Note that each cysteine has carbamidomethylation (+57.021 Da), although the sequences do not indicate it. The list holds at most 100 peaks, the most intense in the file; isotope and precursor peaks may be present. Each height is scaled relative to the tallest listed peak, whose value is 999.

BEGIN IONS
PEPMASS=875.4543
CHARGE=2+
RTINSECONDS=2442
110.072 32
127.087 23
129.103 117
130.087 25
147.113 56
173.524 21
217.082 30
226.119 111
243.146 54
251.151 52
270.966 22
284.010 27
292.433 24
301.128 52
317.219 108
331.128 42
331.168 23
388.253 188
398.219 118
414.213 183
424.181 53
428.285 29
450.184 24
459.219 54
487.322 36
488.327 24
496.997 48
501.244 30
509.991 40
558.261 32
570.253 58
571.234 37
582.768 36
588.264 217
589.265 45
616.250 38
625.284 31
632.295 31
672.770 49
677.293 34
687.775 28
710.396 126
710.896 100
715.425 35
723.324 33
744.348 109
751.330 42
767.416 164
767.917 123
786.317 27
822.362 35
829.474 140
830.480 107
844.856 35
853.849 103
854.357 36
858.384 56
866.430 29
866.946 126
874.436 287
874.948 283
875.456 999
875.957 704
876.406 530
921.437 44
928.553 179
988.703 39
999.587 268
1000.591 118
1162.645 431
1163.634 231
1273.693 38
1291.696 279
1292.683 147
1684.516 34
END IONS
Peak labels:
ion	m/z
y1-H2O	129.10
y1-NH3	130.09
y1	147.11
b2	217.08
internal-NK	243.15
y3	317.22
b3	331.13
y4	388.25
b4	459.22
y5	487.32
y5 13C	488.33
b5-H2O	570.25
b5-NH3	571.23
b10 2+	582.77
b5	588.26
b5 13C	589.27
b11 2+	632.30
y13 2+	710.40
y13 2+ 13C	710.90
y7	715.43
b6	751.33
y14 2+	767.42
y14 2+ 13C	767.92
b7	822.36
y8	829.47
y8 13C	830.48
precursor-NH3 2+	866.95
precursor 2+	875.46
precursor 2+ 13C	875.96
b8	921.44
y9	928.55
y10	999.59
y10 13C	1000.59
y11	1162.65
y12-H2O	1273.69
y12	1291.70
Interpretation: TDNKEYAVNEVVAGIK (confidence 99%)
Chemical formula: C76H124N20O27 | Error: -0.2 ppm | Explained intensity: 63% | Bond coverage: 13 of 15 | Protein match: Mortality factor 4-like protein 1 (MORF4L1, Q9UBU8) | Protein positions: 246-261 | Species: Homo sapiens | Measured neutral mass: 1748.894 Da | Residues the ladder does not order: T1-D2, G14-I15

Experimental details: Organism: Homo sapiens. Peptide fragmentation: HCD.